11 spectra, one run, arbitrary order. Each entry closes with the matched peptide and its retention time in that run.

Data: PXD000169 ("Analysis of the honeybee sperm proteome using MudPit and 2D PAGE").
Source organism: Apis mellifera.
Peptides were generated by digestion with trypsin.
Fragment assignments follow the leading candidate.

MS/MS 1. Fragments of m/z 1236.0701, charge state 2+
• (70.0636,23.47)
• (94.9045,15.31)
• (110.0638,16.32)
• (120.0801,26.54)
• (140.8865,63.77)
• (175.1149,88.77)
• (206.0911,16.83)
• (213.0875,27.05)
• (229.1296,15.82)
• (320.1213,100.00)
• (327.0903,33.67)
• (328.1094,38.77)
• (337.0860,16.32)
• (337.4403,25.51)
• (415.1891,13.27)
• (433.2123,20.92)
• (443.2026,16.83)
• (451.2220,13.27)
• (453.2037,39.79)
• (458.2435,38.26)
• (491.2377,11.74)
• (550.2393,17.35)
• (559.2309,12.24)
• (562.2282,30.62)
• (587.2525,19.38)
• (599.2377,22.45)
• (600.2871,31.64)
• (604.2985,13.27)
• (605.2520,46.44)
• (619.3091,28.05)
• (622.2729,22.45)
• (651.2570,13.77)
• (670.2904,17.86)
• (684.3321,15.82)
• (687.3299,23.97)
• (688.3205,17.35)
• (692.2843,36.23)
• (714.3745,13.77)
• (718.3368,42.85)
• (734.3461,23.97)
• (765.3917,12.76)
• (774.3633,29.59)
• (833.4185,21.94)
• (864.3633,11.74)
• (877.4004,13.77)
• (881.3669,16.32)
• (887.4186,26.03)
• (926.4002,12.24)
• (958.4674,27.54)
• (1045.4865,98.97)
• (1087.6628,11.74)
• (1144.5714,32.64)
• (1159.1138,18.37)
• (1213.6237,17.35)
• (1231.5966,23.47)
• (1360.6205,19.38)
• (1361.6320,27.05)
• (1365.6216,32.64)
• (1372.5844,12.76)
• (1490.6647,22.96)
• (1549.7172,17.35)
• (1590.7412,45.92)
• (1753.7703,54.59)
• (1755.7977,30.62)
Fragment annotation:
120.0801: imm. F
175.1149: y1
320.1213: b3
415.1891: b4-18
433.2123: b4
453.2037: y3
587.2525: b6-18
600.2871: y4
605.2520: b6
670.2904: y5-17
687.3299: y5
718.3368: b7
774.3633: y6
877.4004: y15^2
887.4186: y7
958.4674: y8
1045.4865: y9
1144.5714: y10
1213.6237: y11-18
1231.5966: y11
1360.6205: y12
1361.6320: y12 iso1
1590.7412: y14
1753.7703: y15
Potential peptides: {"GDFLGDIYTEESVSALSSFYDR": "99%"}
Elution time: 32.8 minutes

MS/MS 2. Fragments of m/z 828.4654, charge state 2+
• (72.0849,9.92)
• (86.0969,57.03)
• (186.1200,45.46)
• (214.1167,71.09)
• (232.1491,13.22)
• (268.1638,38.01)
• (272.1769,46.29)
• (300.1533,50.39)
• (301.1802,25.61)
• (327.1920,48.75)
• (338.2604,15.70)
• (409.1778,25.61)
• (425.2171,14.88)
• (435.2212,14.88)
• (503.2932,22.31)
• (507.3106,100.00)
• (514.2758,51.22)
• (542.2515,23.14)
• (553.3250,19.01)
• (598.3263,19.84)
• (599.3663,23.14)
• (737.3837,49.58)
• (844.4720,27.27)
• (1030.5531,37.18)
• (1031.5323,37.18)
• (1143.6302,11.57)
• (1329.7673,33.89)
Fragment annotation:
86.0969: imm. L/I
186.1200: a2
214.1167: b2
232.1491: y2
300.1533: IAD internal
327.1920: b3
503.2932: y5
599.3663: y6-17
844.4720: y8
1030.5531: y10
1143.6302: y11
1329.7673: y12
Potential peptides: {"NVLWIADEVLTGLGR": "90%"}
Elution time: 38.5 minutes

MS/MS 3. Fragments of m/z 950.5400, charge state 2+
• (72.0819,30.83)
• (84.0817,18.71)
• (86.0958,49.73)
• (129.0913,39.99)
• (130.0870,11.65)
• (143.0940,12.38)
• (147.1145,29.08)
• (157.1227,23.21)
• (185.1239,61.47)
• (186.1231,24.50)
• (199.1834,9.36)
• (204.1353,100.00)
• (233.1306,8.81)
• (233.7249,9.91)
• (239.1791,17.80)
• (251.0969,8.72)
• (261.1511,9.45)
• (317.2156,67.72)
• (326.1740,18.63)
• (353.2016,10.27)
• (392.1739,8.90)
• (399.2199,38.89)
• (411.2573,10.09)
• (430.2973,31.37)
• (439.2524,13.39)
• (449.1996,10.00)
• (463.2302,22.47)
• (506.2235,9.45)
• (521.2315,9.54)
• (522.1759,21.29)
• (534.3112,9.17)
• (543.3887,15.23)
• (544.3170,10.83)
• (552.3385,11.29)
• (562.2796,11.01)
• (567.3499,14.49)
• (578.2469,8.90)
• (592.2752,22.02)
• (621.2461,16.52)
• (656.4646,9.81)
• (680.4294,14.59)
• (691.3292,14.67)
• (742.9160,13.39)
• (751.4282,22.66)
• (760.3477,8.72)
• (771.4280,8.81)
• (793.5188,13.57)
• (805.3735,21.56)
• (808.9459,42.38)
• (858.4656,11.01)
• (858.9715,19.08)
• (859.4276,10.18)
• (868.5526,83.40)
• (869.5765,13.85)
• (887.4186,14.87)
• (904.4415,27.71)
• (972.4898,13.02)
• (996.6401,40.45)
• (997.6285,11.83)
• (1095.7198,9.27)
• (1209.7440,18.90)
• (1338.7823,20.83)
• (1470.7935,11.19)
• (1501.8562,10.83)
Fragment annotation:
72.0819: imm. V
84.0817: imm. K-17
86.0958: imm. L/I
130.0870: y1-17
147.1145: y1
185.1239: b2
186.1231: y2-18
204.1353: y2
317.2156: y3
326.1740: PDI internal
399.2199: b4
430.2973: y4
439.2524: PDIL internal
449.1996: AVDY internal
506.2235: YENV internal
522.1759: DYEN internal
543.3887: y5
552.3385: PDILL internal
562.2796: b5
656.4646: y6
691.3292: b6
742.9160: y13-17^2
751.4282: y13^2
805.3735: b7
808.9459: y14^2
858.4656: y15^2
858.9715: y15^2 iso1
868.5526: y8
887.4186: b8-17
904.4415: b8
996.6401: y9
997.6285: y9 iso1
1095.7198: y10
1209.7440: y11
1338.7823: y12
1470.7935: b13
1501.8562: y13
Potential peptides: {"LAVDYENVKPDILLLGK": "99%"}
Elution time: 22.9 minutes

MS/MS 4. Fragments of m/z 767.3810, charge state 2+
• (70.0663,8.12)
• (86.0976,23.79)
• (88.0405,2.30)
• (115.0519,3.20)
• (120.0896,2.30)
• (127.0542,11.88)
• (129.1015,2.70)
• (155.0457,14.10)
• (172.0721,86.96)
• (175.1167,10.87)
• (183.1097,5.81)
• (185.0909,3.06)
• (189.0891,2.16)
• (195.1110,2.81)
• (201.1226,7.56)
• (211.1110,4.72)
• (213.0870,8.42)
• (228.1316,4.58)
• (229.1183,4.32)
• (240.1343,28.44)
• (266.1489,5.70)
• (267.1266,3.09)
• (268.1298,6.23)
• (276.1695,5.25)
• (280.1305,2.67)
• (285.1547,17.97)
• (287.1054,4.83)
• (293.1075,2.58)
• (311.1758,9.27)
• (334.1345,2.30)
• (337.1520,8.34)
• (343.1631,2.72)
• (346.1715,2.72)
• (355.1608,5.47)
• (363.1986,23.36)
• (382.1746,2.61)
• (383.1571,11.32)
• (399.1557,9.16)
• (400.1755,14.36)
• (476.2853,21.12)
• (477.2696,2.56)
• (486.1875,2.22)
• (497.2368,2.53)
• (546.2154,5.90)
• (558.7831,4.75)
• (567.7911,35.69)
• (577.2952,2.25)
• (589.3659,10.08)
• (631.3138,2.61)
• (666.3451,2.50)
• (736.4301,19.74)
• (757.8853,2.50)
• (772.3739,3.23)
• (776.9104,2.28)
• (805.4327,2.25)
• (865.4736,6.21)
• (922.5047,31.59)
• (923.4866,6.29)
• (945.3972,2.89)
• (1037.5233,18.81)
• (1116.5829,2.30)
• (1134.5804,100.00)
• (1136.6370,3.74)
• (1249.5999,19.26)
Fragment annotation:
70.0663: imm. P
86.0976: imm. L/I
88.0405: imm. D
155.0457: b2-17
172.0721: b2
175.1167: y1
183.1097: IS-18 internal
185.0909: DP-28 internal
189.0891: ST internal
201.1226: IS internal
213.0870: DP internal
228.1316: NL internal
229.1183: LD internal
268.1298: b3-17
276.1695: y2
285.1547: b3
334.1345: GEF internal
343.1631: NLD internal
346.1715: y3-17
363.1986: y3
382.1746: b4-18
383.1571: b4-17
399.1557: PDGE internal
400.1755: b4
476.2853: y4
497.2368: b5
546.2154: PDGEF internal
558.7831: y10-18^2
567.7911: y10^2
589.3659: y5
736.4301: y6
865.4736: y7
922.5047: y8
945.3972: b9
1037.5233: y9
1116.5829: y10-18
1134.5804: y10
1249.5999: y11
Potential peptides: {"GNLDPDGEFIISTR": "99%"}
Elution time: 17.4 minutes

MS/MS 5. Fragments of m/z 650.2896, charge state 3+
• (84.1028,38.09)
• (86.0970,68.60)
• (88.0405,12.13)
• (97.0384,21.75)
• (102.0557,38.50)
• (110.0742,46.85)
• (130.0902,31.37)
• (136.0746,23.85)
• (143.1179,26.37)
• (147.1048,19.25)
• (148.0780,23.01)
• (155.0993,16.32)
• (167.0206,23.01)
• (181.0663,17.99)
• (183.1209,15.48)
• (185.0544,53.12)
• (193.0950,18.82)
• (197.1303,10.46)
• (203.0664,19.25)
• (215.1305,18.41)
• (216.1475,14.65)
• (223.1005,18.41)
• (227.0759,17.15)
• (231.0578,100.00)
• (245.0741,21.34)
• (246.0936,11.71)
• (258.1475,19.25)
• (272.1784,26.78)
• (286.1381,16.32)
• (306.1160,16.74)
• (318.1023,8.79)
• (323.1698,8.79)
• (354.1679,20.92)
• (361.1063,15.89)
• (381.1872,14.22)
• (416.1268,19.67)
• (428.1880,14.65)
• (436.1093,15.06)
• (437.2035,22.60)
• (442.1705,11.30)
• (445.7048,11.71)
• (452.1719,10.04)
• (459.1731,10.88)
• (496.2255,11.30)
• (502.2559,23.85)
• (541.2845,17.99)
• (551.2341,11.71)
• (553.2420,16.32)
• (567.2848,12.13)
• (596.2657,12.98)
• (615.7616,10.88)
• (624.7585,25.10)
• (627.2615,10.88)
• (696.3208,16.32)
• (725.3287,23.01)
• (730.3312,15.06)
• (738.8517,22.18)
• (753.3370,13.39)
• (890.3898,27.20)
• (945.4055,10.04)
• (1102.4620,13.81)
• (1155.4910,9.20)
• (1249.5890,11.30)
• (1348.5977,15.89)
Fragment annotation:
86.0970: imm. L/I
88.0405: a1
102.0557: imm. E
110.0742: imm. H
130.0902: y1-17
136.0746: imm. Y
203.0664: a2
231.0578: b2
245.0741: DE internal
246.0936: GMG internal
258.1475: y2-18
286.1381: EVG internal
437.2035: y8-17^2
445.7048: y8^2
496.2255: y4
502.2559: y9^2
567.2848: y5
596.2657: y11^2
615.7616: y12-18^2
627.2615: b12^2
696.3208: y6
730.3312: y14-17^2
738.8517: y14^2
753.3370: y7
890.3898: y8
Potential peptides: {"DDEIEVGMGIHGEAGYEK": "99%"}
Elution time: 67.8 minutes

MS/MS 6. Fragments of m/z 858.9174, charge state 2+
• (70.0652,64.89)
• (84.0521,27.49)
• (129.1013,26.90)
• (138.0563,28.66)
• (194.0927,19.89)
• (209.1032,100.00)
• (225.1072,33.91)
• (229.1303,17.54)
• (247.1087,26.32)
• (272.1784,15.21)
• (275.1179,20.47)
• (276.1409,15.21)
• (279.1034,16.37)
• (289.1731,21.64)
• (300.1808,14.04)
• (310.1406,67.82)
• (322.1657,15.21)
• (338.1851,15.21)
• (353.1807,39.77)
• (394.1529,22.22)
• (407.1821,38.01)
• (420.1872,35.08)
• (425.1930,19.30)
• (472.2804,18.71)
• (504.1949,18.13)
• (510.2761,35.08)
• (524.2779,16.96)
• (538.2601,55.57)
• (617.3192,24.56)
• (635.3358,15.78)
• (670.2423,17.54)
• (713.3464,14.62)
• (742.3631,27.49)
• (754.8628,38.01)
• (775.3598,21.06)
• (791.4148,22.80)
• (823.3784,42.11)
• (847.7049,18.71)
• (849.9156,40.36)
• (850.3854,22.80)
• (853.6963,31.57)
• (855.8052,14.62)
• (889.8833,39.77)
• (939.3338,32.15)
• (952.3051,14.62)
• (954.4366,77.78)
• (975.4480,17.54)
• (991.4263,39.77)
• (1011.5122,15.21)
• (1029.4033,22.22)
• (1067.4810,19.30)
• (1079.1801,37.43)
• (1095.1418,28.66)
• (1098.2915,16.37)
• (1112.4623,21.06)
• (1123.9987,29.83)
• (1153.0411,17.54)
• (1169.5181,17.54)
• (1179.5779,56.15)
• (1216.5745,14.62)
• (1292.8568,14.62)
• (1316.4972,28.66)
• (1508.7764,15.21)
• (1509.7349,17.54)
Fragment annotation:
70.0652: imm. P
209.1032: b2
310.1406: b3
338.1851: y2
407.1821: b4-18
425.1930: b4
510.2761: a5
538.2601: b5
617.3192: b6-18
635.3358: b6
742.3631: y5
754.8628: y12^2
823.3784: y13^2
849.9156: precursor-18^2
850.3854: precursor-17^2
954.4366: y7
1179.5779: y9
1508.7764: y12
Potential peptides: {"AHTDLPKPDFQEYR": "99%"}
Elution time: 14.1 minutes

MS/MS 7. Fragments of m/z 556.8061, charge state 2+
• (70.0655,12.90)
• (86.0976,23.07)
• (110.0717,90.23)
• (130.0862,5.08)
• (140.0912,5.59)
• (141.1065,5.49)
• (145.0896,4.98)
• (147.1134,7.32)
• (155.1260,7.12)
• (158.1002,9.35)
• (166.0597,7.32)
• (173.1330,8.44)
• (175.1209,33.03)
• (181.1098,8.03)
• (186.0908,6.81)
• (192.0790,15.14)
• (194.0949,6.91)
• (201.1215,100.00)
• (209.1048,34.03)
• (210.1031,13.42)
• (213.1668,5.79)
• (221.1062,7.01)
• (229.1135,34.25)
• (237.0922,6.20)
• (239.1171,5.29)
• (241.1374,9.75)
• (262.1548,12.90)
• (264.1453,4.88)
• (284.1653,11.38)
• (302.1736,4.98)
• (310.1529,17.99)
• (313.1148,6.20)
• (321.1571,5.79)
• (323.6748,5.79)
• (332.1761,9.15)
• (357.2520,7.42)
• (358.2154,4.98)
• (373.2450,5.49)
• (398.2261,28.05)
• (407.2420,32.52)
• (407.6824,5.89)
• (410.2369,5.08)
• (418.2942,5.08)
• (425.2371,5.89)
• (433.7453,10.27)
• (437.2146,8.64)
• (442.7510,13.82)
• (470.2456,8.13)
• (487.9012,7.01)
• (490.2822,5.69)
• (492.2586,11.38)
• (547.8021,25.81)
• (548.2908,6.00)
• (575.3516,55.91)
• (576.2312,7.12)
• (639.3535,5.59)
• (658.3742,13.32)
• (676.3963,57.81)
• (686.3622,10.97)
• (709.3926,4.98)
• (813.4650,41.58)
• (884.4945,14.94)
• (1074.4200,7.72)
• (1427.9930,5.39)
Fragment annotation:
86.0976: imm. L/I
110.0717: imm. H
175.1209: y1
181.1098: AH-28 internal
201.1215: a2
209.1048: AH internal
221.1062: HT-18 internal
229.1135: b2
239.1171: HT internal
262.1548: y2
284.1653: TSL-18 internal
302.1736: TSL internal
310.1529: AHT internal
358.2154: y3-17
398.2261: y7-18^2
407.2420: y7^2
433.7453: y8-18^2
437.2146: b4
442.7510: y8^2
490.2822: y9-18^2
547.8021: precursor-18^2
548.2908: precursor-17^2
575.3516: y5
658.3742: y6-18
676.3963: y6
813.4650: y7
884.4945: y8
Potential peptides: {"DIAHTSLLSR": "99%"}
Elution time: 11.7 minutes

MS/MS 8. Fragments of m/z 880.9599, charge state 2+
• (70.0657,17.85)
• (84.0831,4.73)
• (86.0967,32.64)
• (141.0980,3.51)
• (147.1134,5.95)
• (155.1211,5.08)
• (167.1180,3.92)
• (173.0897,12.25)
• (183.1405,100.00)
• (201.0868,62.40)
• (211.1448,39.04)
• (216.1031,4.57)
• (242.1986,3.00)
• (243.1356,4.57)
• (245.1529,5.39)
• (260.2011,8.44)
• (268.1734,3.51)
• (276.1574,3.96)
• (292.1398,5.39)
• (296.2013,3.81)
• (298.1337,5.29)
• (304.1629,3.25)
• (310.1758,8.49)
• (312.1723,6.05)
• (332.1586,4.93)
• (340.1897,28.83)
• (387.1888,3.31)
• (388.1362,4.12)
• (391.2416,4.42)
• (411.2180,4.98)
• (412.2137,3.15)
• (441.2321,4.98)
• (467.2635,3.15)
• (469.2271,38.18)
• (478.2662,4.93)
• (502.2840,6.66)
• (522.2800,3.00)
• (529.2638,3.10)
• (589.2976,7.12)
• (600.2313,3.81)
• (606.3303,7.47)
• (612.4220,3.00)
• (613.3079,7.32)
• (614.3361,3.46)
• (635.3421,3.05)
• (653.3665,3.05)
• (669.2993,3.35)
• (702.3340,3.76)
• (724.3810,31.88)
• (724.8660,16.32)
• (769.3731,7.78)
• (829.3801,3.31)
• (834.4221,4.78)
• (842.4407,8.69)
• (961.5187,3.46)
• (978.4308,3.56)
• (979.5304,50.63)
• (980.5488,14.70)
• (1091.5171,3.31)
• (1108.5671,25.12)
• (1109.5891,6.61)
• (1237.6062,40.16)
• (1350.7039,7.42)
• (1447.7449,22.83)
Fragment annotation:
70.0657: imm. P
84.0831: imm. K-17
86.0967: imm. L/I
147.1134: y1
173.0897: a2
201.0868: b2
211.1448: LP internal
243.1356: IE internal
260.2011: y2
340.1897: PIE internal
391.2416: y3
411.2180: b4
469.2271: PIEE internal
478.2662: y4
589.2976: y5-17
606.3303: y5
635.3421: b6-18
653.3665: b6
724.3810: y12^2
769.3731: y6
961.5187: y8-18
979.5304: y8
980.5488: y8 iso1
1091.5171: y9-17
1108.5671: y9
1109.5891: y9 iso1
1237.6062: y10
1350.7039: y11
1447.7449: y12
Potential peptides: {"EALPIEEPLYQSMLK": "99%"}
Elution time: 26.5 minutes

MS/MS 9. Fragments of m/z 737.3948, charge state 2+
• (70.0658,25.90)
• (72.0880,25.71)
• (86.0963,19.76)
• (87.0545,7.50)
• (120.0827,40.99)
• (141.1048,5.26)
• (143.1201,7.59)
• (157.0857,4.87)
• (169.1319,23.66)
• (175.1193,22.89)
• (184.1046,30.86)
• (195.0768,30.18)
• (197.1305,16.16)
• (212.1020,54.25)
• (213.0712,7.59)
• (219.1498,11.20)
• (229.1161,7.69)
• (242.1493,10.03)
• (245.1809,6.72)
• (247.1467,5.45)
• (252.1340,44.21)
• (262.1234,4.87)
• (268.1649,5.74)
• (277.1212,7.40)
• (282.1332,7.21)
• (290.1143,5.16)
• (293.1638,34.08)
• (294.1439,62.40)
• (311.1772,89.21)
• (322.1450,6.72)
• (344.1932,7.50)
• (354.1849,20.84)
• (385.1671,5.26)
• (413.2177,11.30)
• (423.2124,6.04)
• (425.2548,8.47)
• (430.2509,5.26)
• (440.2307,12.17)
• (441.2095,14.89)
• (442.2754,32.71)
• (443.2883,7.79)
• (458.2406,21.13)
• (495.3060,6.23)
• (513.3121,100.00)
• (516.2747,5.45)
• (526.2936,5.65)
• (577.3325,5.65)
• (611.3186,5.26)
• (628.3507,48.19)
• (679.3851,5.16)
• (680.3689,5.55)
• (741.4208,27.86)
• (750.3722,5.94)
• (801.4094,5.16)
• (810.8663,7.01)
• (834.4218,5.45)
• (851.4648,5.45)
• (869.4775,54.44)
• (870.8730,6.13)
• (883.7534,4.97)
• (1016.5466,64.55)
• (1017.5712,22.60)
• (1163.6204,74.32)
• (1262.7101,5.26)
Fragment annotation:
70.0658: imm. P
86.0963: imm. L/I
87.0545: a1
120.0827: imm. F
169.1319: PV-28 internal
175.1193: y1
184.1046: a2
195.0768: b2-17
197.1305: PV internal
212.1020: b2
219.1498: VF-28 internal
229.1161: LD internal
242.1493: QL internal
247.1467: VF internal
268.1649: PAV internal
293.1638: b3-18
294.1439: b3-17
311.1772: b3
344.1932: PVF internal
425.2548: y4-17
440.2307: b4-18
441.2095: b4-17
442.2754: y4
458.2406: b4
513.3121: y5
611.3186: y6-17
628.3507: y6
680.3689: y12^2
741.4208: y7
851.4648: y8-18
869.4775: y8
1016.5466: y9
1163.6204: y10
1262.7101: y11
Potential peptides: {"NPVFFQLDAPAVR": "99%"}
Elution time: 22.2 minutes

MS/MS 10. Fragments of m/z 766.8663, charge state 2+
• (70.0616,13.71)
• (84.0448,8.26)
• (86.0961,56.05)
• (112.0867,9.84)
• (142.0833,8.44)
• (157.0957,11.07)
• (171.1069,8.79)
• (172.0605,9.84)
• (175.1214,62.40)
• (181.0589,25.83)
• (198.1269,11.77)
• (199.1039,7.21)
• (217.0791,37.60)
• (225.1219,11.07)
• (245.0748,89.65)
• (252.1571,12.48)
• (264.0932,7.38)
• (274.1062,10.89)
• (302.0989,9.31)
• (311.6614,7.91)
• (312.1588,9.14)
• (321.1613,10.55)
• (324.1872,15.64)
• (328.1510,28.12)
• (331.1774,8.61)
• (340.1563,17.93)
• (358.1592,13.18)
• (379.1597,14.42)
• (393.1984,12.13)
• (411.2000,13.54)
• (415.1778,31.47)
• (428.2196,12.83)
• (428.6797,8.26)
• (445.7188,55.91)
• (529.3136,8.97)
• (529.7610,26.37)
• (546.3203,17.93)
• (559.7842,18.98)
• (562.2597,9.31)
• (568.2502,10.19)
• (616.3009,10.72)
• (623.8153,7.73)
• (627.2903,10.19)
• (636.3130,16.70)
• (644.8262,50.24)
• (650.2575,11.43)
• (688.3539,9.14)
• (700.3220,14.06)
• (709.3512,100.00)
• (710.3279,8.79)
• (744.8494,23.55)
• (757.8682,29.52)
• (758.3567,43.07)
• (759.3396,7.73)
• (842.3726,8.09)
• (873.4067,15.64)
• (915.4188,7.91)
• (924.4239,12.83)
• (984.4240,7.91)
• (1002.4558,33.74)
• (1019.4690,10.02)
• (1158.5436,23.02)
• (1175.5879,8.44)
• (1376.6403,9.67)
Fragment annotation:
84.0448: imm. E-18
86.0961: imm. L/I
112.0867: imm. R-17
157.0957: GV internal
175.1214: y1
217.0791: a2
245.0748: b2
340.1563: b3-18
358.1592: b3
415.1778: b4
428.2196: y3-17
445.7188: y7^2
546.3203: y4
559.7842: y9^2
636.3130: y11-17^2
644.8262: y11^2
700.3220: y12-18^2
709.3512: y12^2
757.8682: precursor-18^2
758.3567: precursor-17^2
873.4067: y7-17
1002.4558: y8-17
1019.4690: y8
1158.5436: y10-17
1175.5879: y10
Potential peptides: {"DELGVENTETNRR": "99%"}
Elution time: 7.7 minutes

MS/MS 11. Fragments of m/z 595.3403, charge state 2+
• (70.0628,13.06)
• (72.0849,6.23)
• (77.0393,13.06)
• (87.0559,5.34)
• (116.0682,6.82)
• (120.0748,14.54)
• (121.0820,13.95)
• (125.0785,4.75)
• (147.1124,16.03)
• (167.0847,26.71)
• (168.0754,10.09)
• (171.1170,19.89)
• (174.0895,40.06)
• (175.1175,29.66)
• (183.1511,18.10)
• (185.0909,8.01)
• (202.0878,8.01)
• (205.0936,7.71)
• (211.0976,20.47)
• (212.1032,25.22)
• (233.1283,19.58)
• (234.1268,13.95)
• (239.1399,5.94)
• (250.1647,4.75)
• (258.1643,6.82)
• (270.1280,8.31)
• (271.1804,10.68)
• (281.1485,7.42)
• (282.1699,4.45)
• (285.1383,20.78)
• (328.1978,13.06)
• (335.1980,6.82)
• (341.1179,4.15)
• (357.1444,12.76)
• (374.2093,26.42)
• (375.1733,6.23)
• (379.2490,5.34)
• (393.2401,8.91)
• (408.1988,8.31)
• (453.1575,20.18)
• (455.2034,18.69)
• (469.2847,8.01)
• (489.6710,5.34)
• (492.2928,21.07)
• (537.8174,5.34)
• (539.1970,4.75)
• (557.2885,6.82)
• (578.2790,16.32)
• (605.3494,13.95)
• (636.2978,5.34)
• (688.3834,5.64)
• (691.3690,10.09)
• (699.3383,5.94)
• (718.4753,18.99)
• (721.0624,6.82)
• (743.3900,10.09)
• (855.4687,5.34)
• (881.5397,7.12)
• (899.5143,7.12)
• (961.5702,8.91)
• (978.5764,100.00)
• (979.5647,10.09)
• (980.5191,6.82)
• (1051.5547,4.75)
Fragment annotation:
70.0628: imm. P
87.0559: imm. N
175.1175: y1
212.1032: b2
271.1804: y2-17
328.1978: y3-17
374.2093: PYL internal
455.2034: b4-17
492.2928: y4
718.4753: y6
881.5397: y7
961.5702: y8-17
978.5764: y8
979.5647: y8 iso1
Potential peptides: {"PNPYLLFGIR": "99%"}
Elution time: 25.6 minutes